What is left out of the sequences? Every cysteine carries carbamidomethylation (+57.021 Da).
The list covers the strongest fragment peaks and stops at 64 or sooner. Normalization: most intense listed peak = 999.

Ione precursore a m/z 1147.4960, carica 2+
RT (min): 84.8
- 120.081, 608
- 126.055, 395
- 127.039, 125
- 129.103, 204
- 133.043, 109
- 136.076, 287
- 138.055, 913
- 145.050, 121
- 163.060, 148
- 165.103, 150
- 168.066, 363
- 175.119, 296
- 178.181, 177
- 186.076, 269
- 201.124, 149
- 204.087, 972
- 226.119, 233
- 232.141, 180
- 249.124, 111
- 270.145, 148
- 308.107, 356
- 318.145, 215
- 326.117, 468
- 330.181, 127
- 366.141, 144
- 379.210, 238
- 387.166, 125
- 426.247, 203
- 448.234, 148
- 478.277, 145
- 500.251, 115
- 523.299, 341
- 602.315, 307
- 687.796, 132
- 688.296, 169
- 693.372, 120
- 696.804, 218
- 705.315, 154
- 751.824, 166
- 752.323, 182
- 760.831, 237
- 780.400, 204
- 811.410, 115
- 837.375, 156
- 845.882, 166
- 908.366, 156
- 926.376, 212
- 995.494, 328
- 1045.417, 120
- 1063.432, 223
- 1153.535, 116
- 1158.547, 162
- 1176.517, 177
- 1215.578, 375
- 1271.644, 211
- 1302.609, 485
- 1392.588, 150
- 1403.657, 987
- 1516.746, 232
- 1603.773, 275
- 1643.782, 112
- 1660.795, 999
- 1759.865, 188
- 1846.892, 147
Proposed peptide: EGSSHNWQHITDQIGMFCF 90%
Mods: only the fixed ones
Calculated mass: 2292.9681 Da
Backbone bonds with an ion: 7 of 18
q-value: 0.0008
Precursor neutral mass: 2292.977 Da
Cleavage: one end was not made by the enzyme
Order not fixed by the main ion series: E1-Q8, T11-D12, I14-G15, M16-F17, C18-F19
Peaks accounted for:
  120.081 immonium F
  133.043 immonium C(cam)
  308.107 y2-18
  326.117 y2
  379.210 QHI internal
  687.796 b12-18^2
  688.296 b12-18^2 13C
  696.804 b12^2
  751.824 b13-18^2
  752.323 b13-17^2
  760.831 b13^2
  837.375 b15-17^2
  845.882 b15^2
  908.366 b8-18
  926.376 b8
  1045.417 b9-18
  1063.432 b9
  1176.517 b10
  1392.588 b12

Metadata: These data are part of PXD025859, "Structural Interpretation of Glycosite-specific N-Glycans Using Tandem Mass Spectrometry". Sample details: organism: Mus musculus; material: brain; treatment: untreated; extract: MAX glycopeptide enrichment. The proteins had been digested by trypsin. Mass spectrometer: Orbitrap Fusion Lumos. Fragmentation method: HCD.